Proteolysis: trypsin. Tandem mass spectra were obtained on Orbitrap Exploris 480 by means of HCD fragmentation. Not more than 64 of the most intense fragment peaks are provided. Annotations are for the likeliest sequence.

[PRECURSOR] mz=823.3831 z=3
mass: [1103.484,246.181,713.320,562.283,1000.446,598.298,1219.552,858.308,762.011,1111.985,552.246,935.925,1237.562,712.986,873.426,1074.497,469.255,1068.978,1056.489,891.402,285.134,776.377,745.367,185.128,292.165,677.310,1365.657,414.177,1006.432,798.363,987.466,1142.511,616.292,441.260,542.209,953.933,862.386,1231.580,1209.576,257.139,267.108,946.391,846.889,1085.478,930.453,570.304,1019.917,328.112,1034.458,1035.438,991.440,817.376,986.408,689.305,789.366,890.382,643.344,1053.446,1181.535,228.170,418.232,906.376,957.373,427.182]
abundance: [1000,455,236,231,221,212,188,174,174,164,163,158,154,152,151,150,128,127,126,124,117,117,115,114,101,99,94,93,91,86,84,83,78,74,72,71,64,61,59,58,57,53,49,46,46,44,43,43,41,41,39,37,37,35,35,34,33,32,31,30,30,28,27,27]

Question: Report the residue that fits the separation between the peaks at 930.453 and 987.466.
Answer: The step is 57.013; glycine (G) has residue mass 57.021 and matches it.

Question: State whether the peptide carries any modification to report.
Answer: No modification to report.

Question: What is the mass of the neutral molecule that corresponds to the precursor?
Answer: The expression (m/z − 1.00728) × 3 evaluates to 2467.127 Da.

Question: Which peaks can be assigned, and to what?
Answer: 246.18 is y2 +VK, 418.23 is y4 +GD, 562.28 is y6 +GS, 677.31 is y7 +D, 776.38 is y8 +V, 891.40 is y9 +D, 1006.43 is y10 +D, 1103.48 is y11 +P, 552.25 is y11^2, 1231.58 is y12 +K, 616.29 is y12^2, 798.36 is y16^2, 862.39 is y17^2 +Q, 935.93 is y18^2 +F, 1000.45 is y19^2 +E, 1068.98 is y20^2 +H, 712.99 is y20^3, 1142.51 is y21^2 +F, 762.01 is y21^3, 185.13 is b2 +AI, 469.26 is b4 +FH, 598.30 is b5 +E, 745.37 is b6 +F, 873.43 is b7 +Q, 930.45 is b8 +G, 987.47 is b9 +G, 1074.50 is b10 +S, 1237.56 is b11 +Y, 1365.66 is b12 +K, 789.37 is b14^2 +PD, 846.89 is b15^2 +D, 953.93 is b17^2 +VD, 1111.99 is b21^2, 228.17 is y2-H2O, 1085.48 is y11-H2O, 689.31 is y13-NH3^2, 991.44 is y19-H2O^2, 1056.49 is b10-H2O, 1219.55 is b11-H2O, 441.26 is a4, 570.30 is a5, 1209.58 is a11, 817.38 is parent-H2O^3, 257.14 is internal FH-CO, 267.11 is internal HE, 285.13 is internal FH, 292.17 is internal YK, 328.11 is internal PDD, 414.18 is internal FHE, 427.18 is internal PDDV, 542.21 is internal PDDVD, 713.32 is y20^3 iso1

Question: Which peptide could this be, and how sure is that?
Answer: AIFHEFQGGSYKPDDVDGSGDVK
Probability correct: 0.99